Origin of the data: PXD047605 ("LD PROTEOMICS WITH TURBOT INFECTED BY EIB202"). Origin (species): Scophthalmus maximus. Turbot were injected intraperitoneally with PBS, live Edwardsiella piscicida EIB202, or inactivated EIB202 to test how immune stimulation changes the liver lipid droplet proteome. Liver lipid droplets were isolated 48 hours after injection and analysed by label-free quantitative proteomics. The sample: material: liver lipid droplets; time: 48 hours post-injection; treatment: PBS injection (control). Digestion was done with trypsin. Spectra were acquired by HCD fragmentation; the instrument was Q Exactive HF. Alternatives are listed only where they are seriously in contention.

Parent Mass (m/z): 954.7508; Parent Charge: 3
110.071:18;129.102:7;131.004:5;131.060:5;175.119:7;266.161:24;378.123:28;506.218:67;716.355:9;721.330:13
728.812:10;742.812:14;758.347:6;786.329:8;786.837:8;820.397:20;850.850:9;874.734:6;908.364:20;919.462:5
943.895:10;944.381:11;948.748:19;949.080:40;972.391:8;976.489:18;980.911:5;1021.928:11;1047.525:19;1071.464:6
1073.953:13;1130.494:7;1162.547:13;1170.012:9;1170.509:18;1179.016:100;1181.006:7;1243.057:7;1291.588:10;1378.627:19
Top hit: C[+39.9949]PHKPLGENNC[+57.0215]GHSEDAGVVC[+57.0215]SEAVR (moderate, 70%); or anything else (very weak, 30%)
Ion assignments:
* 1179.016 = y22^2
* 506.218 = b4
* 949.080 = p-17^3
* 378.123 = b3
* 266.161 = int(HK)
* 820.397 = y7
* 908.364 = b16^2
* 1047.525 = y10
* 948.748 = p-18^3
* 1378.627 = y13
* 110.071 = immonium H
* 976.489 = y9
* 1170.509 = y22-17^2
* 742.812 = b13^2
* 1162.547 = y11
* 721.330 = y6
* 1073.953 = y20^2
* 1021.928 = b19^2
* 1291.588 = y12
* 1170.012 = y22-18^2
* 850.850 = b15^2
* 716.355 = b6
* 786.837 = b14^2 isotope
* 786.329 = b14^2
* 972.391 = b18^2
* 175.119 = y1
* 1243.057 = y23^2
* 758.347 = y14^2
* 1071.464 = b20^2
* 874.734 = y24^3
* 980.911 = y18^2
* 919.462 = y8